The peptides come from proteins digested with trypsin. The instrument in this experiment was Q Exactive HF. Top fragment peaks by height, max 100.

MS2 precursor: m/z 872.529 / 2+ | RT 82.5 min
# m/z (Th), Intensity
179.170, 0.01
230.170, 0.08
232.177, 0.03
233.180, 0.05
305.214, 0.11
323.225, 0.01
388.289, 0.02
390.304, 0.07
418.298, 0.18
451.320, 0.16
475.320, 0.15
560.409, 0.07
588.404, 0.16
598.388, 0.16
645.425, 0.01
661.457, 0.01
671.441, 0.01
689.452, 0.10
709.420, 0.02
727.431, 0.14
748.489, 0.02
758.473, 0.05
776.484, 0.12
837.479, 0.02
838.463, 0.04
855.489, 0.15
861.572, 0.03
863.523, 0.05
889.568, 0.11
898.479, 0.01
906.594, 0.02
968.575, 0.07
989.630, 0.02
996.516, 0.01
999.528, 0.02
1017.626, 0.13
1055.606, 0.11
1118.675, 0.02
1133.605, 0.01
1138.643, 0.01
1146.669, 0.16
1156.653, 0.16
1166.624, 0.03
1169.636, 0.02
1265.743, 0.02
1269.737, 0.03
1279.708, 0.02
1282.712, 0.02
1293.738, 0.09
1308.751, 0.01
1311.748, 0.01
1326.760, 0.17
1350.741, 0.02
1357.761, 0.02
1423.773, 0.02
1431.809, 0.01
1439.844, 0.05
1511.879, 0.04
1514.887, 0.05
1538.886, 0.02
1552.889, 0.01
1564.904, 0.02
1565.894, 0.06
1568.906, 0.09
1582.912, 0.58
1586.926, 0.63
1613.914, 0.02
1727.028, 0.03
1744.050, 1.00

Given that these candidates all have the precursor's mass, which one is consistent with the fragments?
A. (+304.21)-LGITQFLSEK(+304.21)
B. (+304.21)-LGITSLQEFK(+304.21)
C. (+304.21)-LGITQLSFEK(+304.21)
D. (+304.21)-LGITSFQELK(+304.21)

The answer is (+304.21)-LGITSLQEFK(+304.21), option B. b and y ions that find a matching peak: 10 for A, 18 for B, 12 for C and 12 for D.

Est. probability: 99%
Assigned peaks:
- 1744.050: p+
- 418.298: b1+
- 1326.760: y9+
- 1146.669: b8+
- 598.388: y2+
- 451.320: y1+
- 1156.653: y7+
- 588.404: b3+
- 855.489: y4+
- 475.320: b2+
- 727.431: y3+
- 1017.626: b7+
- 776.484: b5+
- 889.568: b6+
- 1055.606: y6+
- 305.214: cleaved tag
- 689.452: b4+
- 1293.738: b9+
- 390.304: a1+
- 560.409: a3+
- 968.575: y5+
- 758.473: b5-H2O+
- 863.523: p-H2O++
- 838.463: y4-NH3+
- 861.572: a6+
- 1269.737: y8+
- 1265.743: a9+
- 709.420: y3-H2O+
- 837.479: y4-H2O+
- 1118.675: a8+
- 748.489: a5+
- 989.630: a7+
- 1138.643: y7-H2O+
- 671.441: b4-H2O+
- 1308.751: y9-H2O+
- 661.457: a4+